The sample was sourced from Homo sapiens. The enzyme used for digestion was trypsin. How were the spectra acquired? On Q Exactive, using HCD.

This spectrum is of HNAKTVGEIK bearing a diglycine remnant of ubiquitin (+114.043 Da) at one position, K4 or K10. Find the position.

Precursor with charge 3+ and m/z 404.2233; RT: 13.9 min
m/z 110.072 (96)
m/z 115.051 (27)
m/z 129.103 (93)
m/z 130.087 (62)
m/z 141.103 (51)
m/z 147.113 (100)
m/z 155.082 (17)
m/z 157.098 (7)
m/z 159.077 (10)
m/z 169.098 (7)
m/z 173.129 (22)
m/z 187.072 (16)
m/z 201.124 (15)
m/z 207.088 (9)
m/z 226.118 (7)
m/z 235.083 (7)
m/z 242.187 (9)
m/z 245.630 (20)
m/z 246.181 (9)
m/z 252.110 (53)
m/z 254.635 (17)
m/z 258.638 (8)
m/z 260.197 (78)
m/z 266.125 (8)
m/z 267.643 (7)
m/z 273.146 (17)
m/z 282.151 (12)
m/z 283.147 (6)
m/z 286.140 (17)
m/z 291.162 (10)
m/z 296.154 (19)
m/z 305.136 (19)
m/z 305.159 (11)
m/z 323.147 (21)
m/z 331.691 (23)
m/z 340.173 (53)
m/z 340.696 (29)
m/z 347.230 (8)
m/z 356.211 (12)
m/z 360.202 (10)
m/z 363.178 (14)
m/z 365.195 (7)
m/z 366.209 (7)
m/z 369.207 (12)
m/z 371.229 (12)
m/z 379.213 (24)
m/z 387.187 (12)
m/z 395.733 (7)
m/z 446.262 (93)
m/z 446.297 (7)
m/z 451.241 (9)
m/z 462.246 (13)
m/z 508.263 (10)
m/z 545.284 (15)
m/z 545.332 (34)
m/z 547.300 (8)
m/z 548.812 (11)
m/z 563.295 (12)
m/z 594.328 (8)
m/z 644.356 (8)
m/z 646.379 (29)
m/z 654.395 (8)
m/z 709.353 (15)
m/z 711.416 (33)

The modification resides on K4; written in full, HNAK(gg)TVGEIK. K4 accounts for y1 at 147.113, y2 at 260.197 and y4 at 446.262, which K10 cannot do.

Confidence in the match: secure, 99%
Fragment annotation:
- 147.113: y1
- 260.197: y2
- 446.262: y4
- 545.332: y5
- 646.379: y6
- 252.110: b2
- 323.147: b3
- 283.147: b4++
- 129.103: y1-H2O
- 130.087: y1-NH3
- 242.187: y2-H2O
- 371.229: y3-H2O
- 235.083: b2-NH3
- 305.136: b3-H2O
- 157.098: int VG
- 159.077: int GE-CO
- 173.129: int TV-CO
- 187.072: int GE
- 201.124: int TV
- 286.140: int VGE
- 387.187: int TVGE
- 110.072: imm. H